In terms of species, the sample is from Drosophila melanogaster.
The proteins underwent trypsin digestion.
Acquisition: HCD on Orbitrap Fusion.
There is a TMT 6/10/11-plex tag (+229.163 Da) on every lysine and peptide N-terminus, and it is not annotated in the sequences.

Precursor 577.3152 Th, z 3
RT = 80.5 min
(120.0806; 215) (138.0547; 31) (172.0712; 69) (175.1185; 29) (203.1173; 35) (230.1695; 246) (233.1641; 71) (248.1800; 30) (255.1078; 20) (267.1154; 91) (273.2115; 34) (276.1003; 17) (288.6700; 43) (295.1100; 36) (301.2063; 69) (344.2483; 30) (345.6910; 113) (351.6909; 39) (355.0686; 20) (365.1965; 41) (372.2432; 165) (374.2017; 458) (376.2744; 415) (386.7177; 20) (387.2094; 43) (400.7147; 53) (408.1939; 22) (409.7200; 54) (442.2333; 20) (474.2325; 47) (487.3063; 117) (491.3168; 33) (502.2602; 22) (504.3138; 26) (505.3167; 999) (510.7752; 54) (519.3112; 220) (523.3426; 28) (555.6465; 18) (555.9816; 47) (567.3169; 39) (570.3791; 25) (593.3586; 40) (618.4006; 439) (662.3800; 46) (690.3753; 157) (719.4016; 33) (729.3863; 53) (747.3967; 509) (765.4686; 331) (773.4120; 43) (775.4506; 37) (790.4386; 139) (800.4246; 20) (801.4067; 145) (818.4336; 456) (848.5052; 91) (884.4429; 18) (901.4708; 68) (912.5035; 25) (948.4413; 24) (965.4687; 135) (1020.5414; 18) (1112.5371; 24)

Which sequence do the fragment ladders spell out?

The precursor appears at m/z 577.3152 with charge 3+; its neutral mass is 1728.924 Da.

y ions in order from the C-terminus, measured from water plus a proton (19.018):
y1 376.2744: +357.2566 = K(+229.16)
y2 505.3167: +129.0423 = E
y3 618.4006: +113.0839 = L/I
y4 765.4686: +147.0680 = F
y5 912.5035: +147.0349 = M(+15.99)
Whole peptide (MH+) minus the last y ion: 817.43 = a gap, not read here

b ions, from the N-terminus, starting at a proton (1.007):
b1 301.2063: +300.1990 = A with the terminal +229.16
b2 372.2432: +71.0369 = A
b3 519.3112: +147.0680 = F
b5 690.3753: +171.0641 = a gap, perhaps G + N
b6 747.3967: +57.0214 = G
b7 818.4336: +71.0369 = A
b8 965.4687: +147.0351 = M(+15.99)
b9 1112.5371: +147.0684 = F
The last b ion falls 599.38 short of MH+ minus water, which corresponds to a gap, not read here

Reading, N- to C-terminus: AAF[171.0641]GAM(+15.99)FLEK (unresolved stretches are given as masses). Each L may be isoleucine.

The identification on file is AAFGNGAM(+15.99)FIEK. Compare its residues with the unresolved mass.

GN weighs 171.064, for the gap of 171.0641.
Total: 1728.927 Da calculated, 1728.924 Da from the precursor.

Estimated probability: 0.99
What each peak is: 505.3167 y2, 747.3967 b6, 818.4336 b7, 618.4006 y3, 376.2744 y1, 765.4686 y4, 230.1695 intact tag, 519.3112 b3, 120.0806 Imm-F, 372.2432 b2, 690.3753 b5, 801.4067 b7-17, 790.4386 a7, 965.4687 b8, 487.3063 y2-18, 267.1154 int. M(+15.99)F-28, 848.5052 y5-64, 301.2063 b1, 172.0712 int. GN, 901.4708 b8-64, 729.3863 b6-18, 555.9816 prec-64(3+), 662.3800 a5, 295.1100 int. M(+15.99)F, 273.2115 a1, 491.3168 a3, 719.4016 a6, 344.2483 a2, 912.5035 y5, 1112.5371 b9, 948.4413 b8-17, 408.1939 int. M(+15.99)FI, 800.4246 b7-18, 276.1003 int. GAM(+15.99)